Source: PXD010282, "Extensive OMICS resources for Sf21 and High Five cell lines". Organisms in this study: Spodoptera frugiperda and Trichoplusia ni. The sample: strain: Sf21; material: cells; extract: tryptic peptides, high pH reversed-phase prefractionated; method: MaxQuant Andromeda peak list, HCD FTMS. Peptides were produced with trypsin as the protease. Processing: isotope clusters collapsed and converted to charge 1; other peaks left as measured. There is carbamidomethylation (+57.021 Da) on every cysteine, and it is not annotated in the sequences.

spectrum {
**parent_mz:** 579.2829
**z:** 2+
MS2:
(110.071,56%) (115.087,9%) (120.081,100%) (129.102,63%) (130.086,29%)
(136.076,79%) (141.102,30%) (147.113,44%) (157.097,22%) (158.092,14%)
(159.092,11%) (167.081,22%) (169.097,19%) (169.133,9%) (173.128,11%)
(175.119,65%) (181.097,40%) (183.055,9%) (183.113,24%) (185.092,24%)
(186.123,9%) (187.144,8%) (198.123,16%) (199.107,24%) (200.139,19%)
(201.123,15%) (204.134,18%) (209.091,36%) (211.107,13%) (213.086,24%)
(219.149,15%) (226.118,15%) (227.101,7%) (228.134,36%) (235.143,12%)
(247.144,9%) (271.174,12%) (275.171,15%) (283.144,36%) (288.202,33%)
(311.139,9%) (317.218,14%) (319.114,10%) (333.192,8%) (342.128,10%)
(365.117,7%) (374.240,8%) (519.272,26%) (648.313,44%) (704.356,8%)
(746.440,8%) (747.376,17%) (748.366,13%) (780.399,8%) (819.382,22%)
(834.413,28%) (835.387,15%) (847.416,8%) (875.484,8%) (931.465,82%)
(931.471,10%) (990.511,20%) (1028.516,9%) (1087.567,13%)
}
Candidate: EPPSVEMNVR
P(correct): 0.99
Competing matches: none close
Modified residues: none
Calculated monoisotopic mass: 1156.5547 Da
Mass error: -2.9 ppm
Bonds covered: 7 of 9
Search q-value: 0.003
Measured neutral mass: 1156.551 Da
Order taken from the database: M7-V9
Fragment matches:
mz,ion
158.092,y1-17
175.119,y1
199.107,a2
209.091,b2-18
227.101,b2
519.272,y4
648.313,y5
747.376,y6
834.413,y7
931.465,y8
1028.516,y9